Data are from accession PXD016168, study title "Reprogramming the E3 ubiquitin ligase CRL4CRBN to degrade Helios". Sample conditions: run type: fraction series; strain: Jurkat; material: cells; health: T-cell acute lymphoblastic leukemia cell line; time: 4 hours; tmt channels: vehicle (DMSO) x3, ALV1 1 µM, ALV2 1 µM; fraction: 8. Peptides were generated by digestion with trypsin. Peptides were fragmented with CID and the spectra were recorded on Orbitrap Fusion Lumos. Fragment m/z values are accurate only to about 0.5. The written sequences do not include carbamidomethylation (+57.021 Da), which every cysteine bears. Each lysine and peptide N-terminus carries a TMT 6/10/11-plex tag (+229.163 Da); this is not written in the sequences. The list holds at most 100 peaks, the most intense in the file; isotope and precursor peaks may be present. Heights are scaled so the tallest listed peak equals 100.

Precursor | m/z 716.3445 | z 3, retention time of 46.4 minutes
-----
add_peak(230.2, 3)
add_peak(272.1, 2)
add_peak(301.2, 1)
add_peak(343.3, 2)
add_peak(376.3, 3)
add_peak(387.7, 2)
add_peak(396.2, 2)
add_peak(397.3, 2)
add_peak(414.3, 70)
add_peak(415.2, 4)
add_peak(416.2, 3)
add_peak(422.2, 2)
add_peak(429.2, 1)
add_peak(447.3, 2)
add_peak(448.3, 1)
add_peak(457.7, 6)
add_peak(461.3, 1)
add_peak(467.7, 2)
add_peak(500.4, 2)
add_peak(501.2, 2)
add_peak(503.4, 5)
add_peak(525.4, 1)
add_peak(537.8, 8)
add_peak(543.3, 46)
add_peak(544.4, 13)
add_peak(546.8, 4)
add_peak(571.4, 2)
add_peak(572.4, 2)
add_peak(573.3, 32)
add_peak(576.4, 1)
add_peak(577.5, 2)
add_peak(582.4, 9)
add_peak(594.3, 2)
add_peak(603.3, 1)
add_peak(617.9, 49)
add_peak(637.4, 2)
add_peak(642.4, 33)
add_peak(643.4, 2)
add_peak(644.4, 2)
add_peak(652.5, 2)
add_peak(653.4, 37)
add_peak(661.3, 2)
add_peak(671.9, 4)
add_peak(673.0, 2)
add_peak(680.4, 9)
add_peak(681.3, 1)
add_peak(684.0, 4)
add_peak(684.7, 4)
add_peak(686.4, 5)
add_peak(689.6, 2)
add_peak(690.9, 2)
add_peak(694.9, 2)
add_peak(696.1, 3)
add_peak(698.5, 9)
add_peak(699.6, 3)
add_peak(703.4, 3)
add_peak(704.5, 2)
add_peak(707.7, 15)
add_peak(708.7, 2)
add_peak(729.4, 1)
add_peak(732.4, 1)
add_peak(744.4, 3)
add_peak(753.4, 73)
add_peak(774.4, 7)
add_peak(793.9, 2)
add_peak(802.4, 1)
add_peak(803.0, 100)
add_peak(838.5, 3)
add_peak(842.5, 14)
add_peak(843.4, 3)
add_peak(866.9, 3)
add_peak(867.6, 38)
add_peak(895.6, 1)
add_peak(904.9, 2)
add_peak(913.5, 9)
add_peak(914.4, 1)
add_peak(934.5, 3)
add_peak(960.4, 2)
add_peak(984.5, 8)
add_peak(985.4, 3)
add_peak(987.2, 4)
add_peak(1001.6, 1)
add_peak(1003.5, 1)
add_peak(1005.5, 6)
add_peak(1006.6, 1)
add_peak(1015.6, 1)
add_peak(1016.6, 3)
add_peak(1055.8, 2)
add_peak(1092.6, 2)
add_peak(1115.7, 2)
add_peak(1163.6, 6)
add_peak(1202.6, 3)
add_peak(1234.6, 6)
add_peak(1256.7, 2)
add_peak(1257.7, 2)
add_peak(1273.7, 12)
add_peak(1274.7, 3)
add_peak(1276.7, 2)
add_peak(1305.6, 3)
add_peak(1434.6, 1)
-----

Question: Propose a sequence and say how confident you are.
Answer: {"CAGGGAACASAAAEAVEPAAR": "99%"}

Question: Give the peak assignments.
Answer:
397.3	y4-NH3
414.3	y4
415.2	y4 isotope
537.8	b10-H2O++
543.3	y5
544.4	y5 isotope
546.8	b10++
573.3	b11-H2O++
582.4	b11++
617.9	b12++
642.4	y6
643.4	y6 isotope
653.4	b13++
703.4	b6
744.4	b15-H2O++
753.4	b15++
774.4	b7
793.9	b16-H2O++
803.0	b16++
842.5	y8
843.4	y8 isotope
867.6	b17++
913.5	y9
914.4	y9 isotope
934.5	b8
984.5	y10
985.4	y10 isotope
987.2	b20++
1005.5	b9
1006.6	b9 isotope
1163.6	b11
1234.6	b12
1305.6	b13